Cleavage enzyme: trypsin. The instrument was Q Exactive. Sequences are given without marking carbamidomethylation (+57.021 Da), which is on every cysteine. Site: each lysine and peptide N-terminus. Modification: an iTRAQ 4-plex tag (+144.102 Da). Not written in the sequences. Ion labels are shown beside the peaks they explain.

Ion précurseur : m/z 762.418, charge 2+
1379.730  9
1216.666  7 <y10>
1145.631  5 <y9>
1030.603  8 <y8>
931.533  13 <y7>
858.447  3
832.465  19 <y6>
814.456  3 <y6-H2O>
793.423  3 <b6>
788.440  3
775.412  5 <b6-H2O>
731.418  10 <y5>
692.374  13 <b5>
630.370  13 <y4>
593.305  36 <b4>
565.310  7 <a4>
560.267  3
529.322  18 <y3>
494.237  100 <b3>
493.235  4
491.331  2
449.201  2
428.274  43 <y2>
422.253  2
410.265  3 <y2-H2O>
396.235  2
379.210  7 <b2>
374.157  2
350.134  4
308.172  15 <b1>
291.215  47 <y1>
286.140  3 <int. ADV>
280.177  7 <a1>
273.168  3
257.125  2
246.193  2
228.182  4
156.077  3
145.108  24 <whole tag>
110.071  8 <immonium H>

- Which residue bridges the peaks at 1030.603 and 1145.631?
  The distance between the peaks is 115.028, which fits the residue mass of aspartate (D), 115.027.

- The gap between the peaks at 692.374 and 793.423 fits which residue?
  The difference is 101.049, which corresponds to threonine (T), residue mass 101.048.

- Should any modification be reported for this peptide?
  Nope.

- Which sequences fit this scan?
  YADVVTTTTHK - confident, 99%